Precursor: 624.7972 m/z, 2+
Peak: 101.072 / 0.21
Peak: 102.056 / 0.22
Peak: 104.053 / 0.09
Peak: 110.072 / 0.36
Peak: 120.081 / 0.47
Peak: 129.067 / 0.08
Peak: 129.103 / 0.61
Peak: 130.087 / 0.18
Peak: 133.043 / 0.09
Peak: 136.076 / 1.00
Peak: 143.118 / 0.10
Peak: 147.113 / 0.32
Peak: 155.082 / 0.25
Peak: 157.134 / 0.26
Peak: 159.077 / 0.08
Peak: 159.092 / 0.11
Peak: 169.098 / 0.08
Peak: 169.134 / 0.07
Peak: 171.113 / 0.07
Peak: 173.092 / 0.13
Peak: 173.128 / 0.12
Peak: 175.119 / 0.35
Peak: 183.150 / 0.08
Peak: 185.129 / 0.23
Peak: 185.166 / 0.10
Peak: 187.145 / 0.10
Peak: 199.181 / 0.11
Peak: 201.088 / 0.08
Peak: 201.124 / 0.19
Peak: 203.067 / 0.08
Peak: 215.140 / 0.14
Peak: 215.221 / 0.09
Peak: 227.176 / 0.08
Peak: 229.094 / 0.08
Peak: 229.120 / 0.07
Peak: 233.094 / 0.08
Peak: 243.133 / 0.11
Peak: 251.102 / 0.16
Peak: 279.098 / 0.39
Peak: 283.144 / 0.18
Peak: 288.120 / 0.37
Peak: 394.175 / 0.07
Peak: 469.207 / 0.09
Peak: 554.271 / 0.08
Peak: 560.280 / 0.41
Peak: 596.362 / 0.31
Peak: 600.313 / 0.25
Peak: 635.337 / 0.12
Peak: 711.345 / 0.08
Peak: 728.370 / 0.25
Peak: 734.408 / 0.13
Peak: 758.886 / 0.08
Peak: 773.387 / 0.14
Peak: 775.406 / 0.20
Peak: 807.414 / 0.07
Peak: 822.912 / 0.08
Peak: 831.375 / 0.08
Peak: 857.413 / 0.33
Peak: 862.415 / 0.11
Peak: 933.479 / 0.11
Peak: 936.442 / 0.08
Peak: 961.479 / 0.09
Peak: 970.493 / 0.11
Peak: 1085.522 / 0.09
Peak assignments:
| m/z | ion |
|---|---|
| 136.076 | imm Y |
| 279.098 | b2 |
| 288.120 | y3 |
| 857.413 | y8 |
| 728.370 | y7 |
| 600.313 | y6 |
| 102.056 | imm E |
| 101.072 | imm Q |
| 251.102 | a2 |
| 933.479 | a8 |
| 970.493 | y9 |
| 862.415 | b7 |
| 1085.522 | y10 |
| 961.479 | b8 |
| 711.345 | y7-NH3 |
Sequence: YDIEQGRVPGD (prob. 99%)
Modifications: none; Calculated monoisotopic mass: 1247.5782 Da; Mass error: +1.3 ppm; Share of listed intensity explained: 33%; Backbone bonds with an ion: 7 of 10; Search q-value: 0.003; Taxon: Ectocarpus siliculosus; Measured neutral mass: 1247.580 Da; Residues the ladder does not order: G6-R7, P9-D11

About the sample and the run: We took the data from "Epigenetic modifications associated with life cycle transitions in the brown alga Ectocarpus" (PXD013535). The sample was obtained from Ectocarpus siliculosus. Conditions of this sample: strain: Ec32; material: histones from isolated nuclei; extract: acid-extracted histones, SDS-PAGE gel band, protease digest. Digestion protease: trypsin. Acquired on Q Exactive HF-X with HCD.